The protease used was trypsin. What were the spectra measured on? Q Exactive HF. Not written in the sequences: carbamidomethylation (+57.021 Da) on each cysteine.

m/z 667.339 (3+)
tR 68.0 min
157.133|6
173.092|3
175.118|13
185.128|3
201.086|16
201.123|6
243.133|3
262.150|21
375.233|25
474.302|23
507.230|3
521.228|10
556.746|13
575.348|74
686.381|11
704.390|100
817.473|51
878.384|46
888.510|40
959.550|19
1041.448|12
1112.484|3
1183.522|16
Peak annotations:
- y1, 175.118
- y2, 262.150
- y3, 375.233
- y4, 474.302
- y5, 575.348
- y6, 704.390
- y7, 817.473
- y8, 888.510
- y9, 959.550
- b2, 201.086
- b8, 878.384
- b9, 1041.448
- b9²⁺, 521.228
- b10, 1112.484
- b10²⁺, 556.746
- b11, 1183.522
- y6-H2O, 686.381
- a2, 173.092
- AL-CO internal, 157.133
- AL internal, 185.128
- TV internal, 201.123
- LE internal, 243.133
Candidate: AEAKEDSFYAALETVLSR
Estimated probability: 0.99
Other contenders: nothing close
Mods: none
Formula: C88H138N22O31
Calculated monoisotopic mass: 1998.9898 Da
Bonds covered: 11 of 17
Measured neutral mass: 1998.995 Da
Residues the ladder does not order: A1-E2, A3-F8